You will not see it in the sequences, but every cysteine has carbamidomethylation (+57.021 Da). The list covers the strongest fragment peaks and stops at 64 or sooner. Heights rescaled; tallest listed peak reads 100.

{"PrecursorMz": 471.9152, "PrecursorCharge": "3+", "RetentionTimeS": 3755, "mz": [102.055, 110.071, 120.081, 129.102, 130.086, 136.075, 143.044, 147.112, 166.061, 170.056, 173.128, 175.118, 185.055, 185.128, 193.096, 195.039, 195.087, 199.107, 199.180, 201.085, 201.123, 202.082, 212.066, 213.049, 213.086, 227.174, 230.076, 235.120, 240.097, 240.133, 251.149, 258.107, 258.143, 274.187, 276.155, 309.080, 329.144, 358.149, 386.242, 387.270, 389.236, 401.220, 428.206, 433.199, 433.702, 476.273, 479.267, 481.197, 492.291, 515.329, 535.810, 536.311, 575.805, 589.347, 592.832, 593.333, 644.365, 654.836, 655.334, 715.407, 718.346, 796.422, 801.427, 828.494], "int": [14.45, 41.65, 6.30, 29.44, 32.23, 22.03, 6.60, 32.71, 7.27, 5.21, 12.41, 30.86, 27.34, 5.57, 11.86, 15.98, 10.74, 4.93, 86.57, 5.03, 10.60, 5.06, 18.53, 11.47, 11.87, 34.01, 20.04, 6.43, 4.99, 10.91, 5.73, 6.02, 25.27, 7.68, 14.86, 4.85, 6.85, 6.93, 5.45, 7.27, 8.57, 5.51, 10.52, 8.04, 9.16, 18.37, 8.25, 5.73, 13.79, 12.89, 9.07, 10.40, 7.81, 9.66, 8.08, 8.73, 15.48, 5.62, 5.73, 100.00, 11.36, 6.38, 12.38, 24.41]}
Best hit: DNNLRPDISLEK
How sure: firm
Modified residues: none
Molecular formula: C59H100N18O22
Calculated monoisotopic mass: 1412.7260 Da
Mass error: -1.5 ppm
Intensity explained: 31%
Measured neutral mass: 1412.724 Da
Residues whose order the peaks leave open: D1-N2, P6-D7
Fragment assignments: y1+ at 147.112; y2+ at 276.155; y3+ at 389.236; y4+ at 476.273; y5+ at 589.347; y7+ at 801.427; y7++ at 401.220; y8++ at 479.267; y9++ at 535.810; y10++ at 592.832; b2+ at 230.076; y1-H2O+ at 129.102; y1-NH3+ at 130.086; y2-H2O+ at 258.143; b2-H2O+ at 212.066; b2-NH3+ at 213.049; a2+ at 202.082; immonium E at 102.055; y9++ iso1 at 536.311; y10++ iso1 at 593.333

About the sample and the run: The protease here was trypsin. Acquired on Q Exactive with HCD.